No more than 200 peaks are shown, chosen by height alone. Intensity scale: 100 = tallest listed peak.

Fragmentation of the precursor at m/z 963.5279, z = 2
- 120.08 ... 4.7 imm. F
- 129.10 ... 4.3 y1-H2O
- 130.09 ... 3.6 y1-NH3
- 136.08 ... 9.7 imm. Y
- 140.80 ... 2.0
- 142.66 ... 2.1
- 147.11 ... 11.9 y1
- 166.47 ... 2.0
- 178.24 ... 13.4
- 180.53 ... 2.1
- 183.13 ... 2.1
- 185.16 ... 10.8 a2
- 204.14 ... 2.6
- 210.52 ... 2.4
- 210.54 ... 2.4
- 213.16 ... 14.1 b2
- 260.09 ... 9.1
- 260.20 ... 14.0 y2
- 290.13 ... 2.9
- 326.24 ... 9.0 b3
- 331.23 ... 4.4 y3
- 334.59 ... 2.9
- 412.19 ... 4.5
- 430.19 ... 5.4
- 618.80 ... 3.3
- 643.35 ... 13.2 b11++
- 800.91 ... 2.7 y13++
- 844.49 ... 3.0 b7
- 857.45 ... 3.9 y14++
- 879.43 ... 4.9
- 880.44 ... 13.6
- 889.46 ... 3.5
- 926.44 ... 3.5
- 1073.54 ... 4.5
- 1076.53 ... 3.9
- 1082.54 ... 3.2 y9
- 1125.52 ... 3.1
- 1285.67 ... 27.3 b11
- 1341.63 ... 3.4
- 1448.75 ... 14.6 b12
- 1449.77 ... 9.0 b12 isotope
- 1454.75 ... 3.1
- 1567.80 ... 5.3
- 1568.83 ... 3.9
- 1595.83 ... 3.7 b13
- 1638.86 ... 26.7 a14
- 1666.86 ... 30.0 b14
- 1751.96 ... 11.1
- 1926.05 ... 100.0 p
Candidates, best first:
1) VILAQYRPTNEYFAIK - 99%
Calculated monoisotopic mass: 1925.0411 Da
Mass error: +0.1 ppm
Share of listed intensity explained: 72%
Bonds covered: 8 of 15
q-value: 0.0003
Source protein: protein kinase C (LOC113491871, A0A7E5V9B5)
Protein's organism: Trichoplusia ni
Order taken from the database: V1-I2, A4-R7, P8-E11

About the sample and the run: The study covers Spodoptera frugiperda and Trichoplusia ni. Peptides were produced with trypsin as the protease. Multiply charged fragments may be listed at their singly charged m/z, since the data were charge-deconvoluted.